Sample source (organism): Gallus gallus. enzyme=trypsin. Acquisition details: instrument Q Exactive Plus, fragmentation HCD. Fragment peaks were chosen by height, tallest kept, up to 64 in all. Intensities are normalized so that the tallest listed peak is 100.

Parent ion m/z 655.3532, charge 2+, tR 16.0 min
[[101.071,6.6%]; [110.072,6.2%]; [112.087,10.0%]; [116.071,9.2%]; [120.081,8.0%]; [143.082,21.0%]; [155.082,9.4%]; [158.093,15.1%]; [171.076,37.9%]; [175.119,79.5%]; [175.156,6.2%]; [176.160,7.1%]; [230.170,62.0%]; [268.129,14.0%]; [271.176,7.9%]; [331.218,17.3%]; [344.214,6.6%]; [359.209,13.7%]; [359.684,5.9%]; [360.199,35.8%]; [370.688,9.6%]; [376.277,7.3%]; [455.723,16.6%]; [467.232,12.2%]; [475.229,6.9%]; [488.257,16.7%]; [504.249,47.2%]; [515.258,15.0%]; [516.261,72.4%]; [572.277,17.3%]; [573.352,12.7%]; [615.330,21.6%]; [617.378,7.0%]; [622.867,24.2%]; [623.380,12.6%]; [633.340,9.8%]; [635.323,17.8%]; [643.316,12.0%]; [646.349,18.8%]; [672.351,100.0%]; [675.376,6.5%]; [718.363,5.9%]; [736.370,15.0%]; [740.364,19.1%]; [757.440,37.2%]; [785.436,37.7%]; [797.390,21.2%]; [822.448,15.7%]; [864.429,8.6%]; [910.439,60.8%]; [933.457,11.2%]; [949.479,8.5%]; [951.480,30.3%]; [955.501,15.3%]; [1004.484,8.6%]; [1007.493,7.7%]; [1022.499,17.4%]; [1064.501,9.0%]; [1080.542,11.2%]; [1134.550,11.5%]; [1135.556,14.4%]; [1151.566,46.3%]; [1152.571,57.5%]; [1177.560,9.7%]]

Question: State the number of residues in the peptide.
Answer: 9 residues in total.

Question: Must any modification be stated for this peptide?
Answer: Yes, it is modified: a TMT 6/10/11-plex tag on the N-terminus.

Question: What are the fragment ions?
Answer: y1 +R = 175.119; y6 = 675.376; y7 +F = 822.448; b1 +(tmt)-E = 359.209; b2 +E = 488.257; b3 +F = 635.323; b4 +T = 736.370; b5 +Q = 864.429; b7 +SA = 1022.499; y1-NH3 = 158.093; y2-NH3 = 271.176; b4-H2O = 718.363; b6-H2O = 933.457; b7-H2O = 1004.484; a1 = 331.218; parent-H2O(2+) = 646.349; Imm-Q = 101.071; Imm-R-NH3 = 112.087; Imm-F = 120.081; cleaved tag = 230.170

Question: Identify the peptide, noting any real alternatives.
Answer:
  (tmt)-EEFTQSAIR (0.99)

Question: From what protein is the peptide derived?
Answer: Solute carrier family 25 member 12 (SLC25A12, A0A8V0ZPU4), residues 252 to 260.

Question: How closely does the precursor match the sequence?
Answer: With a calculated m/z of 655.3511, the error comes to +3.2 ppm.

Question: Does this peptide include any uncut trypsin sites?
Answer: The peptide contains none.

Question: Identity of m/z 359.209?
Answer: Ion b1 is the peak at m/z 359.209: the first residue (E), charge 1+.